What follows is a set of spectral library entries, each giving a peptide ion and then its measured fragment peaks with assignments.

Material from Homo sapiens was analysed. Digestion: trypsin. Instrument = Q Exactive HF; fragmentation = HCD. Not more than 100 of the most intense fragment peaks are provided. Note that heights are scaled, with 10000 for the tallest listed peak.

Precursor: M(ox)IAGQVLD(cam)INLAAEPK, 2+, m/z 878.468
101.0715: 814 "imm Q"
120.0810: 900
124.1130: 274
126.7316: 235
129.0661: 350 "int(AG)"
129.1022: 1185 "y1-H2O+"
136.0761: 536
141.1026: 564
146.0925: 231
147.1128: 778 "y1+"
169.1334: 2139
177.1023: 717
183.1129: 251
183.1490: 251
186.0871: 389 "int(GQ)"
197.1288: 901 "b2-CH4SO+"
201.1237: 274
205.0971: 464
218.0602: 301
218.0858: 1326
226.1554: 602 "y2-H2O+"
227.1764: 249
228.1355: 245 "int(QV)"
233.1318: 10000 "a2+"
240.1327: 828
242.1496: 257 "int(IAG)"
244.1656: 4448 "y2+"
250.1549: 403
252.1340: 253
257.1245: 1399 "int(AGQ)"
258.1450: 344 "int(LD(cam)-CO)"
261.1268: 6235 "b2+"
261.1584: 246
262.1265: 511
268.1651: 1318 "b3-CH4SO+"
285.1578: 244 "int(GQV)"
286.1402: 296 "int(LD(cam))"
290.1525: 497
290.1851: 271
297.1557: 420
299.1723: 258 "int(NLA)"
302.1812: 230
318.1467: 305
325.1875: 895 "b4-CH4SO+"
328.1981: 291
332.1183: 262
332.1634: 5967 "b3+"
332.2061: 284
355.1945: 1157 "y3-H2O+"
355.2402: 342
356.1926: 604 "int(AGQV)"
356.2375: 224
370.2077: 366 "int(IAGQ)"
373.2083: 568 "y3+"
385.2084: 374 "int(VLD(cam))"
389.1857: 526 "b4+"
404.1609: 278
406.2122: 853
408.1888: 638
424.2579: 391
444.2461: 1302 "y4+"
453.2466: 570 "b5-CH4SO+"
458.2603: 288
469.2776: 232
472.2210: 276
489.2480: 306 "a5+"
499.2490: 358
500.2136: 276 "b5-NH3+"
513.2679: 512 "int(QVLD(cam))"
515.2816: 1565 "y5+"
517.2424: 1180 "b5+"
535.2897: 268
552.3136: 663 "b6-CH4SO+"
571.2940: 459
588.3160: 298 "a6+"
599.2860: 283 "b6-NH3+"
616.3124: 941 "b6+"
626.3498: 219
628.3646: 535 "y6+"
647.3182: 263
665.3991: 284 "b7-CH4SO+"
742.4095: 1442 "y7+"
747.3672: 338
754.3986: 265
767.3582: 296
784.3881: 373
809.9391: 283
855.4952: 862 "y8+"
856.4783: 400
868.4731: 232
897.4634: 336
981.5206: 461
1027.5425: 2783 "y9+"
1123.5908: 287 "y10-NH3+"
1140.6244: 4187 "y10+"
1239.6931: 1837 "y11+"
1367.7622: 663 "y12+"
1424.7712: 1781 "y13+"
1495.8121: 1511 "y14+"
1496.7874: 811
Probability correct: 90%